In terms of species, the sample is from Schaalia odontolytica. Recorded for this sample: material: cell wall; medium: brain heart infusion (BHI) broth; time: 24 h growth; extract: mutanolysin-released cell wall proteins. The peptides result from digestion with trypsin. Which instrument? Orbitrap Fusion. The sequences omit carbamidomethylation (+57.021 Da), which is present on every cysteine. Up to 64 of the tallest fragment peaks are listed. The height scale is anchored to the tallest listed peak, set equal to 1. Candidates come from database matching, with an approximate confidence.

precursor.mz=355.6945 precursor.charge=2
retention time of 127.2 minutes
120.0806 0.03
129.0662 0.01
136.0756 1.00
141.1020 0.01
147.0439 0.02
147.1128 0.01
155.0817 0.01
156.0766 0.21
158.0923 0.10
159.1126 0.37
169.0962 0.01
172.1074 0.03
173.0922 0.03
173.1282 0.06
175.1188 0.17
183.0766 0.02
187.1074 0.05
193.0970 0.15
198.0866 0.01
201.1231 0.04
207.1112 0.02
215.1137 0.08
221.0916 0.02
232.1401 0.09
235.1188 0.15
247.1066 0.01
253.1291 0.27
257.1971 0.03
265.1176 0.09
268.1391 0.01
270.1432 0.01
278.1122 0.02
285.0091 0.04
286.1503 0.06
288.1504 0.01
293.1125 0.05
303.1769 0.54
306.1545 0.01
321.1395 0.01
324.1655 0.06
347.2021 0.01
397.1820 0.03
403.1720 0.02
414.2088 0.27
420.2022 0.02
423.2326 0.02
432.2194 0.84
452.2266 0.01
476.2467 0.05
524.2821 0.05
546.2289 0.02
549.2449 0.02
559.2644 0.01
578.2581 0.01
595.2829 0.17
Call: SVTVAPH, 99%
Molecular formula: C31H51N9O10
Precursor mass error: -2.0 ppm
Intensity explained: 32%
Bonds covered: 5 of 6
Measured neutral mass: 709.374 Da
Stretches of unproven order: S1-V2
Assignments: 303.18 [y6-18(2+)], 159.11 [a2], 253.13 [y2], 156.08 [y1], 235.12 [y2-18], 324.17 [y3], 524.28 [y5], 187.11 [b2], 423.23 [y4], 306.15 [y3-18], 169.10 [b2-18], 270.14 [b3-18]